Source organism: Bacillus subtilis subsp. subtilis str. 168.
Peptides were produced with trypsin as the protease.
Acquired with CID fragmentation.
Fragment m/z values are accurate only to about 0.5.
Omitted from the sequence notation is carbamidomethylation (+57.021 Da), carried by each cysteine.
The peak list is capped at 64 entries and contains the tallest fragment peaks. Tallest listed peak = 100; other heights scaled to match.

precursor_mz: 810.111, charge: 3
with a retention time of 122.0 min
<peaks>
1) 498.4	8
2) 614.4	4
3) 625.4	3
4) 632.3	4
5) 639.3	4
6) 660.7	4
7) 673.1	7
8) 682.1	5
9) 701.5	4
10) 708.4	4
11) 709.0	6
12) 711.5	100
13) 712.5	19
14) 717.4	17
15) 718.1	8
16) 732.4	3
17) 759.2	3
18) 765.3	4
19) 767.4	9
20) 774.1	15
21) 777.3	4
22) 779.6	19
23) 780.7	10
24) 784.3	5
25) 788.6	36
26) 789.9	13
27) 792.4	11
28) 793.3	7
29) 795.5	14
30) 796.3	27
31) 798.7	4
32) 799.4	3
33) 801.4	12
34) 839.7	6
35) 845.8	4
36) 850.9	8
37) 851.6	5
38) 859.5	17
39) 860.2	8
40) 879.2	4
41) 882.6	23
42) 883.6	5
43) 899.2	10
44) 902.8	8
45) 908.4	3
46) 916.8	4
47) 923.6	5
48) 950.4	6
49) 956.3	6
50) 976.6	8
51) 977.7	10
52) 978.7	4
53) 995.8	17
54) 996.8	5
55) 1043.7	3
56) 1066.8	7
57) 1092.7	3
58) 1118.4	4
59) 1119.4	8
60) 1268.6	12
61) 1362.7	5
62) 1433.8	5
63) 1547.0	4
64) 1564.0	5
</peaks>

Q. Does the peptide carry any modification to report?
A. Yes. The peptide carries the following: carbamylation on K14.

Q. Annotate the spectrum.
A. 498.4 = y8²⁺ | 625.4 = b10²⁺ | 632.3 = b5 | 682.1 = b11²⁺ | 711.5 = y6 | 712.5 = y6 isotope | 717.4 = b12²⁺ | 767.4 = y19³⁺ or a6 | 774.1 = b13²⁺ | 777.3 = b6-H2O | 795.5 = b6 | 859.5 = b14²⁺ | 882.6 = y7 | 883.6 = y7 isotope | 899.2 = y15²⁺ or b15-H2O²⁺ | 923.6 = b7 | 977.7 = y8-H2O | 995.8 = y8 | 996.8 = y8 isotope | 1066.8 = y9 | 1362.7 = b11 | 1433.8 = b12 | 1547.0 = b13

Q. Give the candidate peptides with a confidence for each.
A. ELFELYKDPNLAIK(+43.01)PPQLEK
P(correct): 0.90